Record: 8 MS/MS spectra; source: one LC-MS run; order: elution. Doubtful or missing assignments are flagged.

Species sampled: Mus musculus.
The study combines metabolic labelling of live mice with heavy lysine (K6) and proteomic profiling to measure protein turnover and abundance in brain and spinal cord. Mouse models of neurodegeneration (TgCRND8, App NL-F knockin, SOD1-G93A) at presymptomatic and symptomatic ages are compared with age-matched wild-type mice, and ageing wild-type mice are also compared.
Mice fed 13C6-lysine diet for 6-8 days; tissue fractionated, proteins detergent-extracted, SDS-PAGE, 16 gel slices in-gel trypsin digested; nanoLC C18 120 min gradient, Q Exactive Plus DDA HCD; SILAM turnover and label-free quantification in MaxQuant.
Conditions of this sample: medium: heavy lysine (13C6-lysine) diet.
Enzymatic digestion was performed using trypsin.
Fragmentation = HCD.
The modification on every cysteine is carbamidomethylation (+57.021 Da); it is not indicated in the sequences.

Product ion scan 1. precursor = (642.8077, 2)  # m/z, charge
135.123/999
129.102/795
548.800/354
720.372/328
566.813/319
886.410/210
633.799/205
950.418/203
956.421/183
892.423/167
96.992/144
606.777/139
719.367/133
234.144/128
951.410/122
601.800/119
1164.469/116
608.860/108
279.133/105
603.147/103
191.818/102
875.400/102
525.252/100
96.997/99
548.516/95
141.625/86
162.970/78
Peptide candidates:
* KCFEDSLEQK as its M+1 isotope 0.60
* something else 0.40
Measured neutral mass: 1283.601 Da (M+1 peak)
Peak labels:
y1-H2O 129.102
precursor-NH3²⁺ 633.799
y6 719.367
y6 M+1 720.372

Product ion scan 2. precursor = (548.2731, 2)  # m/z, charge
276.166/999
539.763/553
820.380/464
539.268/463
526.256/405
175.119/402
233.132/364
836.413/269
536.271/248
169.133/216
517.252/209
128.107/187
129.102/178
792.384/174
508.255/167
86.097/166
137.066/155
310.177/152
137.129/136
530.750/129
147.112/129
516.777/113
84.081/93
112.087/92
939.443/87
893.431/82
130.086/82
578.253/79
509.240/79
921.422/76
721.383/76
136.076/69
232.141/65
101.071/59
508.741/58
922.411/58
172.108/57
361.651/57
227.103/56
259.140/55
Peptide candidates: unassigned
Measured neutral mass: 1094.532 Da

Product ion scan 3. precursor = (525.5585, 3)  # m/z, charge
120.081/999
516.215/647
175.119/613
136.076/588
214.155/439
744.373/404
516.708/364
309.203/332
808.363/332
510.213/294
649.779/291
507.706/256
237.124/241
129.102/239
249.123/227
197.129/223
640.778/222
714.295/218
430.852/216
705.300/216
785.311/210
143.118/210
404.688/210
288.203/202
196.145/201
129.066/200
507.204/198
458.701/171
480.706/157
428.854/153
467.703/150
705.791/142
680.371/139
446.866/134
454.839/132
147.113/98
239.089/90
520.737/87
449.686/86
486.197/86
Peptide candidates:
* FEEEIKAEQEER + a calcium ion in place of two protons (+37.947 Da) (site open) 0.40
* something else 0.60
Measured neutral mass: 1573.654 Da
Peak labels:
Imm-F 120.081
y1 175.119
a2 249.123
b8²⁺ 507.706
y8²⁺ 520.737
y10-H2O²⁺ 640.778
y10²⁺ 649.779
y11-H2O²⁺ 705.300
y11-NH3²⁺ 705.791
y11²⁺ 714.295

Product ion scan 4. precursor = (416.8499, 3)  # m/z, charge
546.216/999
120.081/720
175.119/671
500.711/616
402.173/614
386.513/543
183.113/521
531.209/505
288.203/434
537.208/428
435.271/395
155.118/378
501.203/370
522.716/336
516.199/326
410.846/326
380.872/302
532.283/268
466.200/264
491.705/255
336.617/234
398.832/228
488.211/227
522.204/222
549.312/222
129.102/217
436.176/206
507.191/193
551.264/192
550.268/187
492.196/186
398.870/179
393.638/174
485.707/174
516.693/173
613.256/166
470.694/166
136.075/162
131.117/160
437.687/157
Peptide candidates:
* ICTASENFLR, carrying a calcium ion in place of two protons (+37.947 Da) at an undetermined site 0.90
Organism: Mus musculus; Measured neutral mass: 1247.528 Da
Peak labels:
Imm-F 120.081
y1 175.119
y2 288.203
y6²⁺ 402.173
precursor-H2O³⁺ 410.846
y3 435.271
y7²⁺ 437.687
y8²⁺ 488.211
y4-NH3 532.283
y4 549.312

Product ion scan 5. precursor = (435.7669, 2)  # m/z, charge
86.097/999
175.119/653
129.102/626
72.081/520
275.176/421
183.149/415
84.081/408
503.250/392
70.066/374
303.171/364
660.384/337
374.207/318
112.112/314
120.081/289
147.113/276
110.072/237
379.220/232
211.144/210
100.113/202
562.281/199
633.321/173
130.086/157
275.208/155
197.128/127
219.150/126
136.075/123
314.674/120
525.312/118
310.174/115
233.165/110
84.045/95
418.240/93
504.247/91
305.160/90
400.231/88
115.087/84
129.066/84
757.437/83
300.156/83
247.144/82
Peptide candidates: none found
Measured neutral mass: 869.519 Da

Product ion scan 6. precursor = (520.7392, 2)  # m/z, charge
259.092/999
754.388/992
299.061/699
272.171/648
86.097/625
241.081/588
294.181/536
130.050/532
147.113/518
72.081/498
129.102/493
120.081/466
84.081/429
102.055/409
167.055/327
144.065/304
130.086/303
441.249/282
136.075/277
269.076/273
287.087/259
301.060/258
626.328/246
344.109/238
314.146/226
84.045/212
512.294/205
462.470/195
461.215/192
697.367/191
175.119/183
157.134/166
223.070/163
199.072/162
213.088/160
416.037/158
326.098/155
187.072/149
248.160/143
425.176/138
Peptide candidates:
* [Acetyl]-DEGANAFFK 0.75
* something else 0.25
Measured neutral mass: 1039.464 Da
Peak labels:
Imm-E-H2O 84.045
Imm-K-NH3 84.081
Imm-E 102.055
Imm-F 120.081
y1-H2O 129.102
a1 130.050
y1-NH3 130.086
y1 147.113
int. EG 187.072
a2 259.092
b2-H2O 269.076
b2 287.087
y2 294.181
int. GANA 314.146
b3-H2O 326.098
b3 344.109
y3 441.249
y5 626.328
y6 697.367
y7 754.388

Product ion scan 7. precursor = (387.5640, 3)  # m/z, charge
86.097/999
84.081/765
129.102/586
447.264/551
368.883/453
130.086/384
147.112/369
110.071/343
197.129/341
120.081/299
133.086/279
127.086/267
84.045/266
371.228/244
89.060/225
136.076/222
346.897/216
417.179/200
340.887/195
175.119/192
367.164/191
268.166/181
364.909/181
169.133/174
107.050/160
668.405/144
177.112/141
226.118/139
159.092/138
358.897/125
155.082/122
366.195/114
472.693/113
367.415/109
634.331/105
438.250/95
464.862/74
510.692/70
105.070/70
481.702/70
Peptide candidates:
* [Delta:H(2)C(2)]-LGAPQTHLGLK 0.80
* something else 0.20
Measured neutral mass: 1159.670 Da
Peak labels:
Imm-Q-NH3 84.045
Imm-K-NH3 84.081
Imm-L/I 86.097
Imm-H 110.071
y1-H2O 129.102
y1-NH3 130.086
y1 147.112
a2 169.133
b2 197.129
int. GAP 226.118
b3 268.166
b7²⁺ 366.195
y8²⁺ 447.264
int. PQTHLG 634.331
y6 668.405

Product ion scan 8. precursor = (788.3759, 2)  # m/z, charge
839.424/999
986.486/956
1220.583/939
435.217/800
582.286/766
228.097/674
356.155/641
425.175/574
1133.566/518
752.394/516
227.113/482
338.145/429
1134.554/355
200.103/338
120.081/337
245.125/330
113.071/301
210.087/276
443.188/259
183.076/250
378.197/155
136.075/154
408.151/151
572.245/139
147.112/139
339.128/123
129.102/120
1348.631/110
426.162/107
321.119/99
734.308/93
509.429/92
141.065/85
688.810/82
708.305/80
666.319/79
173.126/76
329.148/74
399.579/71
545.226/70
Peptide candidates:
* [Delta:H(2)C(2)]-NSQSFFSGLFGGSSK 0.85
* something else 0.15
Theoretical neutral mass: 1574.7365 Da; Explained intensity: 81%; Bond coverage: 11 of 14; Organism: Mus musculus; Measured neutral mass: 1574.737 Da
Peak labels:
a1 113.071
Imm-F 120.081
y1-H2O 129.102
b1 141.065
y1 147.112
a2 200.103
b2-H2O 210.087
b2 228.097
b3-H2O 338.145
b3-NH3 339.128
b3 356.155
y4 378.197
b4-H2O 425.175
b4-NH3 426.162
y5 435.217
b4 443.188
b5-H2O 572.245
y6 582.286
y13-NH3²⁺ 666.319
y8 752.394
y9 839.424
y10 986.486
y11 1133.566
y12 1220.583
y13 1348.631